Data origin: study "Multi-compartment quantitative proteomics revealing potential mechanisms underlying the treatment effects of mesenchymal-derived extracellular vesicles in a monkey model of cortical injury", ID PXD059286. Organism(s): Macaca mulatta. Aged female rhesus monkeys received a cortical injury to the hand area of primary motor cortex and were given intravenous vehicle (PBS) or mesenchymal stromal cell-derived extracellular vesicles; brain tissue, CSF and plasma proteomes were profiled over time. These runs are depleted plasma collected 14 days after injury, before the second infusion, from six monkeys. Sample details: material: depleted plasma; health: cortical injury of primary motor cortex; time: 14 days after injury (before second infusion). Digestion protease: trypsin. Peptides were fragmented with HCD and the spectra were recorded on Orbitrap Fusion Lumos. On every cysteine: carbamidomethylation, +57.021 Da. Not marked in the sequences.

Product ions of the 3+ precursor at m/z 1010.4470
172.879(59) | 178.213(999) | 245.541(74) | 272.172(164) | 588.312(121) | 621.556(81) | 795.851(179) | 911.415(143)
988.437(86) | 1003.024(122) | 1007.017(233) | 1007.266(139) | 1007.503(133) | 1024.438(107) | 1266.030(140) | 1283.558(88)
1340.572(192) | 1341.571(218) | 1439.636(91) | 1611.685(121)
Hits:
* AGLEKNYCRNPDGDVGGPW[+31.9898]CYTTNPR	0.35
* something else	0.65
Observed mass: 3028.319 Da
Annotated peaks: y2 (272.172), y5 (588.312), b14++ (795.851), y7 (911.415), y21++ (1266.030), y10 (1283.558), y11 (1340.572), y11 13C (1341.571), y12 (1439.636), y14 (1611.685)